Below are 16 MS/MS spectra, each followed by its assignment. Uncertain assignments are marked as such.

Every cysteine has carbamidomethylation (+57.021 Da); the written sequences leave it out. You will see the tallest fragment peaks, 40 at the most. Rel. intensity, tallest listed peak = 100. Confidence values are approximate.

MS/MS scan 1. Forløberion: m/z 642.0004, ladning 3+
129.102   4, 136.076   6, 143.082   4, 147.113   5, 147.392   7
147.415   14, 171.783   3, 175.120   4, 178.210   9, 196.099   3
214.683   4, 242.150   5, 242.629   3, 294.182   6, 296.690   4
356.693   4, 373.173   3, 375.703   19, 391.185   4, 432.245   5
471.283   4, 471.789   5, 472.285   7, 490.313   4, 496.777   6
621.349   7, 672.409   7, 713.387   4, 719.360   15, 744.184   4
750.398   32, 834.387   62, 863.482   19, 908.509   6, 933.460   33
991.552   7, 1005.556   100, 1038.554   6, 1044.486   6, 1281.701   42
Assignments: no assignments
Proposed sequence: no confident match

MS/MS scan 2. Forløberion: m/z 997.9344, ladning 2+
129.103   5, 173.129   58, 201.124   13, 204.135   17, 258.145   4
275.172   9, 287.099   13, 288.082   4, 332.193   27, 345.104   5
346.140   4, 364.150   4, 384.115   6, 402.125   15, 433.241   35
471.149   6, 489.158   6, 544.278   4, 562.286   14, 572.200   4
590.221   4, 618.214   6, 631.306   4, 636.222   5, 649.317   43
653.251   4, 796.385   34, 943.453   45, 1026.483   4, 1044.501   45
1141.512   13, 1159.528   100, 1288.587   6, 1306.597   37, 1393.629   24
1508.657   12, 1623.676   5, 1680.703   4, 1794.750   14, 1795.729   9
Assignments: no assignments
Proposed sequence: no confident match

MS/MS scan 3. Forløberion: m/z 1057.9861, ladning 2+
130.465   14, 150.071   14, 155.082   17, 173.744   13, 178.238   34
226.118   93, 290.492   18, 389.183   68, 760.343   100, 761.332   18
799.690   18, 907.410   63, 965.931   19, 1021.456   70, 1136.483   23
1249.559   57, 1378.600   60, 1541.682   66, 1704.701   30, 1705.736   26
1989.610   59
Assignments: no assignments
Proposed sequence: unidentified

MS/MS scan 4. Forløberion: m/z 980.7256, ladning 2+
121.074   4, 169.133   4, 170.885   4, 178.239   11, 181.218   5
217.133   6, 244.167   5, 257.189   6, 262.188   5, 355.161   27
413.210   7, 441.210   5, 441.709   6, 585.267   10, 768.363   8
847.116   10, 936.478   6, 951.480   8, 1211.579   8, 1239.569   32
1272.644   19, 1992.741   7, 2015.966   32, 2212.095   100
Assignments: no assignments
Proposed sequence: none found

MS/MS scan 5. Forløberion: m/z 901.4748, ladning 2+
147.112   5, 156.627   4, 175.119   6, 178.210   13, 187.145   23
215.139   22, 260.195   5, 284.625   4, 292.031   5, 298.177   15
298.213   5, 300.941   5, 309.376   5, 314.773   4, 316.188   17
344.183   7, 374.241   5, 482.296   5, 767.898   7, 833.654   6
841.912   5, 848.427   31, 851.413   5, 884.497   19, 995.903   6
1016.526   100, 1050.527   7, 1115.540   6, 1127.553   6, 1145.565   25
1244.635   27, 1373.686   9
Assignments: no assignments
Proposed sequence: no peptide assigned

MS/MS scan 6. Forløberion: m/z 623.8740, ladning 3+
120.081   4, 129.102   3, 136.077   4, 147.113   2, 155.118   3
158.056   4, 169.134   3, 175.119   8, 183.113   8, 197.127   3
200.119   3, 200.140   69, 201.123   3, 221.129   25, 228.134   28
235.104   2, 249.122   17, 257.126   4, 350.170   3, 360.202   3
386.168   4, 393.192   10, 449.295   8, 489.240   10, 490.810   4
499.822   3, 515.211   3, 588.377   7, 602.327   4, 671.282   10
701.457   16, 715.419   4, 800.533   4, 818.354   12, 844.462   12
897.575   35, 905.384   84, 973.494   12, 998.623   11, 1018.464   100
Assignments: no assignments
Proposed sequence: unknown

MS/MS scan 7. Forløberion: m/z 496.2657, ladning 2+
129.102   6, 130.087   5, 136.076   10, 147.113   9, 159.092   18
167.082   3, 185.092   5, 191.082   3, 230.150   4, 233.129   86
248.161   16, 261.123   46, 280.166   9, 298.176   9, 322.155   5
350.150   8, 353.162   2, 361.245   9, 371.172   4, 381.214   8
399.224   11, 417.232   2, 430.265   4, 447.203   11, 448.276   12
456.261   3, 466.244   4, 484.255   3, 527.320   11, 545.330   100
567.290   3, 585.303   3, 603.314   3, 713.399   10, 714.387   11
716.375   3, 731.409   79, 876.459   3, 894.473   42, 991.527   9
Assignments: no assignments
Proposed sequence: no reliable match

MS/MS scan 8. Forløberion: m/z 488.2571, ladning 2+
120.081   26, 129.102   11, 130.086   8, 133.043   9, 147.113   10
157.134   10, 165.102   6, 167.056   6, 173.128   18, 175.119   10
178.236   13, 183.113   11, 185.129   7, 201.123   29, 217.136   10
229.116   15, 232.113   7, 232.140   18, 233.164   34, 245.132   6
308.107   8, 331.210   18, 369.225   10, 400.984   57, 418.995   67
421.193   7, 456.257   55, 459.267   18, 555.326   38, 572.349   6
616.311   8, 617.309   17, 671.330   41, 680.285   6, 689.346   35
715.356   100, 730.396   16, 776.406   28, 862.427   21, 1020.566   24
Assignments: 175.12 is y1 +R, 369.23 is y3 +PP, 456.26 is y4 +S, 555.33 is y5 +V, 715.36 is y6 +C, 862.43 is y7 +F, 421.19 is b3 +IFC, 233.16 is a2, 120.08 is imm F, 133.04 is imm C(cam)
Proposed sequence: IFCVSPPR, 0.95

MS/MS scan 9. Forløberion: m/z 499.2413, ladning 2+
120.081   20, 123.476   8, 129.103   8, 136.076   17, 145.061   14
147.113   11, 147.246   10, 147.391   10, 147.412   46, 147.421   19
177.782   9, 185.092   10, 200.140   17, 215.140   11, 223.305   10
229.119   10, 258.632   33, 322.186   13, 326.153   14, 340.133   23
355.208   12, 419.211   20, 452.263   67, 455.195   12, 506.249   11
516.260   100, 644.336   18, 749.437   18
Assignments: no assignments
Proposed sequence: no reliable match

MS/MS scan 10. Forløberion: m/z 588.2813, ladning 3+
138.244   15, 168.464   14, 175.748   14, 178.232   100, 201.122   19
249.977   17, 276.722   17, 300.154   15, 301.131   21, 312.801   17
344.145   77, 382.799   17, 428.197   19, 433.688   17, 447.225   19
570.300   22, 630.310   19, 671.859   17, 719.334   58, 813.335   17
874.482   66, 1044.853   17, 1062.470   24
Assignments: no assignments
Proposed sequence: no confident match

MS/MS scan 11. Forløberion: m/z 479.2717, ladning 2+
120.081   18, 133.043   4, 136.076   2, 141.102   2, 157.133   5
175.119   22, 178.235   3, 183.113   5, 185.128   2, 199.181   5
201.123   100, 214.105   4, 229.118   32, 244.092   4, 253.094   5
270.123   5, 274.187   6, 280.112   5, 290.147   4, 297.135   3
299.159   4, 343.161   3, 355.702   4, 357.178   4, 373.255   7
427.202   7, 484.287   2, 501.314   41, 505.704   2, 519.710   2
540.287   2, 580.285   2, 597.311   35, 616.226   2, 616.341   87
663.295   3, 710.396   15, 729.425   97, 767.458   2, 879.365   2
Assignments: 175.12 is y1 +R, 274.19 is y2 +V, 373.26 is y3 +V, 501.31 is y4 +Q, 616.34 is y5 +D, 729.43 is y6 +L, 229.12 is b2 +DL, 484.29 is y4-NH3, 201.12 is a2, 244.09 is internal DQ, 343.16 is internal DQV, 357.18 is internal LDQ
Proposed sequence: DLLDQVVR, 0.98

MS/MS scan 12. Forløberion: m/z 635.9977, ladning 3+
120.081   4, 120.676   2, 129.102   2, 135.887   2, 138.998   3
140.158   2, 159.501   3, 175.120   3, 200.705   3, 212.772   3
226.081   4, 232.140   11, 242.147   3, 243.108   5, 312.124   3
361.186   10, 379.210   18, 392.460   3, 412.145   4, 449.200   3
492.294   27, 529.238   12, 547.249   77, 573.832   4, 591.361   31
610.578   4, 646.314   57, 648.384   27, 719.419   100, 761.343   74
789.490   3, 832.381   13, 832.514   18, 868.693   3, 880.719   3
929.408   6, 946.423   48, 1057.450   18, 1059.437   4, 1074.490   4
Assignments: no assignments
Proposed sequence: no confident match

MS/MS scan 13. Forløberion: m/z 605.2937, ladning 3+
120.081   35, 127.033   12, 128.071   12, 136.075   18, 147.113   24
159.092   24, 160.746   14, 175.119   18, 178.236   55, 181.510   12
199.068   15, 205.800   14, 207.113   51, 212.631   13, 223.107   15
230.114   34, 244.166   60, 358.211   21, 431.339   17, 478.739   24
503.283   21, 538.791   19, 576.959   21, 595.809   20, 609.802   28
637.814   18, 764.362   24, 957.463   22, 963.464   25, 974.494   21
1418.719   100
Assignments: no assignments
Proposed sequence: unknown

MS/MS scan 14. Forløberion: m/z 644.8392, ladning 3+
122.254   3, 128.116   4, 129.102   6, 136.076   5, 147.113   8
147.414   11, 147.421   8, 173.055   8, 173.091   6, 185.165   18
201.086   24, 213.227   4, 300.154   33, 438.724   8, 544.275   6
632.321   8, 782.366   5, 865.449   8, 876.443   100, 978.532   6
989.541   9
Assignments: no assignments
Proposed sequence: unidentified

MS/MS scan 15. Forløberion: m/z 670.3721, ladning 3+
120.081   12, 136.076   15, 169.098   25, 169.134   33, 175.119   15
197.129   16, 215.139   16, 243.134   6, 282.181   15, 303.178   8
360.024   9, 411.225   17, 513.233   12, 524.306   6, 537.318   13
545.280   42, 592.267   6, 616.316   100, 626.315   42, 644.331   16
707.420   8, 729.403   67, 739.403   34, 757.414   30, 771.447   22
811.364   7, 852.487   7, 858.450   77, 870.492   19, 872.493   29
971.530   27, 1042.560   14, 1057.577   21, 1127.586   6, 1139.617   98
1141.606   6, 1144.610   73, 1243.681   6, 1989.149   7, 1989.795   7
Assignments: no assignments
Proposed sequence: unknown

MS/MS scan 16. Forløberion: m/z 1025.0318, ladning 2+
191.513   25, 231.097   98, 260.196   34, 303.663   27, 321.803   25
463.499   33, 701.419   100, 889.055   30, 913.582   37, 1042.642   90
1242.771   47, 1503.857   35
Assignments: 260.20 is y2 +LK, 701.42 is y7, 913.58 is y9 +LV, 231.10 is b2 +TE
Proposed sequence: TEASASCTTVQLVAAALDLK, 0.60

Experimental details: The study's record names Spodoptera frugiperda and Trichoplusia ni. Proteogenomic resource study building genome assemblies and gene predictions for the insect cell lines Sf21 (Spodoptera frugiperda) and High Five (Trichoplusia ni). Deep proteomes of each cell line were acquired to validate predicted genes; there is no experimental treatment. Peptides were produced with trypsin as the protease. Processing: isotope clusters collapsed and converted to charge 1; other peaks left as measured.